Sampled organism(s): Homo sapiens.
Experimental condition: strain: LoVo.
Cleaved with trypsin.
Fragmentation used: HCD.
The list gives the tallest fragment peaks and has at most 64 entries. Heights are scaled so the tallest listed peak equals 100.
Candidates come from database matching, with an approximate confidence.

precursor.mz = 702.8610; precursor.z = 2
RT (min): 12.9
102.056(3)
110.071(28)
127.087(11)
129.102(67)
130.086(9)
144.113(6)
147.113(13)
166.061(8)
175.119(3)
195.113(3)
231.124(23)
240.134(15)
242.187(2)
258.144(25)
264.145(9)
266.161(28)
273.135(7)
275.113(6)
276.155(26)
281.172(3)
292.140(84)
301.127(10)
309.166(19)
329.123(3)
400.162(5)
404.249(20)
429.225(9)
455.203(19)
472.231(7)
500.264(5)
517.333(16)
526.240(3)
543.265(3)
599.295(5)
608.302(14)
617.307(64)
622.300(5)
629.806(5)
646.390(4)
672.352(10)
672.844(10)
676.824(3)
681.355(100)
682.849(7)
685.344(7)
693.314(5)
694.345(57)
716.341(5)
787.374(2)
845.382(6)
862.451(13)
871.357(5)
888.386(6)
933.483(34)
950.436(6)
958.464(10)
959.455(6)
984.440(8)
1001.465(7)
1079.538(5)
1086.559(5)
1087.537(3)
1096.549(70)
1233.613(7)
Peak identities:
m/z 147.11: y1
m/z 276.16: y2
m/z 404.25: y3
m/z 517.33: y4
m/z 862.45: y7
m/z 933.48: y8
m/z 1096.55: y9
m/z 1233.61: y10
m/z 617.31: y10^2
m/z 309.17: b2
m/z 472.23: b3
m/z 543.27: b4
m/z 888.39: b7
m/z 1001.47: b8
m/z 629.81: b10^2
m/z 129.10: y1-18
m/z 130.09: y1-17
m/z 258.14: y2-18
m/z 608.30: y10-18^2
m/z 292.14: b2-17
m/z 455.20: b3-17
m/z 526.24: b4-17
m/z 871.36: b7-17
m/z 984.44: b8-17
m/z 144.11: a1
m/z 281.17: a2
m/z 694.35: prec-17^2
m/z 242.19: int IK
m/z 273.14: int HY-28
m/z 301.13: int HY
m/z 102.06: imm(E)
m/z 110.07: imm(H)
Match: (+43.01)-KHYASEEIKEK
Assignment confidence: 99%
Other contenders: -
PTMs: carbamylation on the N-terminus; Theoretical neutral mass: 1403.7045 Da; Mass error: +2.1 ppm; Share of listed intensity explained: 67%; Bonds covered: 8 of 10; Protein: Spectrin beta chain, non-erythrocytic 1 (SPTBN1, Q01082); Position in protein: 1981-1991